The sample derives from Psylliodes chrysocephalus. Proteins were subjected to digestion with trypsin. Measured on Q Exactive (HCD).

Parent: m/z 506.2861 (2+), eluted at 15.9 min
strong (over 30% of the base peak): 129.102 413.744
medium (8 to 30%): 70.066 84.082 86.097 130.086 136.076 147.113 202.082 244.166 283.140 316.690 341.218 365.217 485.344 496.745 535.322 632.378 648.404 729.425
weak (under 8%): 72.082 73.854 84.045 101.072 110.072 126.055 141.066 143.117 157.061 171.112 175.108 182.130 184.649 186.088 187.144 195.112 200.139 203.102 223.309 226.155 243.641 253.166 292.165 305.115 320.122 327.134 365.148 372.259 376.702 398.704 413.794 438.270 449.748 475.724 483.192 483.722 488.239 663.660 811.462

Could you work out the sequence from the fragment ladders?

The precursor ion (m/z 506.2861, charge 2+) has a neutral mass of 1010.558 Da.

y ladder as read from the C-terminus, with water plus a proton (19.018) as the base:
y1 147.113: +128.095 = K
y2 244.166: +97.053 = P
y3 341.218: +97.052 = P
y4 438.270: +97.052 = P
y5 535.322: +97.052 = P
y6 632.378: +97.056 = P
y7 729.425: +97.047 = P
Mass difference, last y ion to MH+: 282.14 = a stretch that the mass alone does not identify

The b series goes from the N-terminus, and its starting value is a proton (1.007):
b ion 186.088: +185.081 = maybe A + N, or G + Q; order not shown
b ion 283.140: +97.052 = P

Reading, N- to C-terminus: <gap 185.081>PPPPPPPK (unresolved stretches are given as masses).

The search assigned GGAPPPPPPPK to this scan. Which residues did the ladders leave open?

185.081 = GGA (calculated 185.080)
Whole peptide: calculated 1010.555 Da, measured 1010.558.

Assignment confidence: 99%
Annotated peaks:
- 70.07: imm. P
- 84.08: imm. K-NH3
- 129.10: y1-H2O
- 130.09: y1-NH3
- 147.11: y1
- 186.09: b3
- 195.11: int PP
- 226.16: y2-H2O
- 244.17: y2
- 283.14: b4
- 292.17: int PPP
- 316.69: y6²⁺
- 341.22: y3
- 365.22: y7²⁺
- 413.74: y8²⁺
- 438.27: y4
- 535.32: y5
- 632.38: y6
- 729.43: y7